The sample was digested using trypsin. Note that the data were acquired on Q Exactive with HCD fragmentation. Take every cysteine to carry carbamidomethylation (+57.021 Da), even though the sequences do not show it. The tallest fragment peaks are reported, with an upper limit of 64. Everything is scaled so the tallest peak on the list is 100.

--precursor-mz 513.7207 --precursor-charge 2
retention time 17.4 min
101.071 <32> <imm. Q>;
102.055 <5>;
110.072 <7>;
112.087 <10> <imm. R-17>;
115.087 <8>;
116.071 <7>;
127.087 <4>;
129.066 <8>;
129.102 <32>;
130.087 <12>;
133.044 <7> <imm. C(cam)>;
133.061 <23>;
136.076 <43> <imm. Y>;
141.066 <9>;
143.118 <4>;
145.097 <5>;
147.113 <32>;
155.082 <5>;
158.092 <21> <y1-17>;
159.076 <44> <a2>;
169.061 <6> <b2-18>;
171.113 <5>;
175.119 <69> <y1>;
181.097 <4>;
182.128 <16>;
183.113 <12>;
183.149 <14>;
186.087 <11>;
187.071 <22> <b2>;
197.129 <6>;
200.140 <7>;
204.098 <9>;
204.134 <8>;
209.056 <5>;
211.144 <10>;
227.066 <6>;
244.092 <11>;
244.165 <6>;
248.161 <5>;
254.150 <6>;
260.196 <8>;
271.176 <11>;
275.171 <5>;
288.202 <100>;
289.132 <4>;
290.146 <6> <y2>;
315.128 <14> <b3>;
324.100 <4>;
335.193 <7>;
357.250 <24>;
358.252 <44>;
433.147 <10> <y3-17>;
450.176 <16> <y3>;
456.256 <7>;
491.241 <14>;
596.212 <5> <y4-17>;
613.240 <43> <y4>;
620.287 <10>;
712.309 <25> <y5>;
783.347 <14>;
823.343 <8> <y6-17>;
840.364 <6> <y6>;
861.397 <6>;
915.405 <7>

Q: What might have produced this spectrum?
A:
* DAQVYCDR, very high

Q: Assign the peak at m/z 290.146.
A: The ion observed at m/z 290.146 is y2. It represents the last 2 residues (DR), charge 1+.

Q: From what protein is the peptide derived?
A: LD25575p (P58IPK, Q9VHA8), residues 341 to 348.

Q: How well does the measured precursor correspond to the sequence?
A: Error in ppm: +3.1 (calculated m/z 513.7191).

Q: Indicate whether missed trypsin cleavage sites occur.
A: No site was missed.